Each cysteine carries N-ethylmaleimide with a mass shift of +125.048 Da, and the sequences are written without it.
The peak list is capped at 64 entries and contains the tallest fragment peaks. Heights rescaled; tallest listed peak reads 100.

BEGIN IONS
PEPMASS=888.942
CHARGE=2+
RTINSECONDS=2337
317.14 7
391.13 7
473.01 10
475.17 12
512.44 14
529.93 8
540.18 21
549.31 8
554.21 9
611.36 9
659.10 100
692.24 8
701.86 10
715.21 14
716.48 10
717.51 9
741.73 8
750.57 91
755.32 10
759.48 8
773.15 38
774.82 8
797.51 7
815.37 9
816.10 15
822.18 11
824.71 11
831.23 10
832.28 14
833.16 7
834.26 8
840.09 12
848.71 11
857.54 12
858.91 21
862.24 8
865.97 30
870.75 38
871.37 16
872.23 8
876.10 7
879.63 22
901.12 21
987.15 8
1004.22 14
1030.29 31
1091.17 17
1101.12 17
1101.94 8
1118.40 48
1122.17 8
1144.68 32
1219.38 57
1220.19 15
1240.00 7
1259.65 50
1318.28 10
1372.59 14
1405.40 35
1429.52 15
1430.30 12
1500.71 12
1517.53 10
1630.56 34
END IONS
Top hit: IYAGLDNEQNPSSQIK 0.99
Formula: C76H121N21O28 | Bond coverage: 13 of 15 | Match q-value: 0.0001 | Order not fixed by the main ion series: P11-S12, S13-Q14
Identified fragments:
ion	m/z
y4	475.17
y6	659.10
y13(2+)	715.21
y14-H2O(2+)	741.73
y14(2+)	750.57
y7-H2O	755.32
y7	773.15
y15(2+)	832.28
b8	876.10
precursor-H2O(2+)	879.63
y8	901.12
b9-NH3	987.15
b9	1004.22
y9	1030.29
b10	1118.40
y10	1144.68
y11	1259.65
y12	1372.59
y13	1429.52
y14	1500.71
b14	1517.53
b15	1630.56

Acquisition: Digestion enzyme: trypsin. MS/MS on Orbitrap Fusion Lumos, fragmentation by CID. Fragment m/z values are accurate only to about 0.5.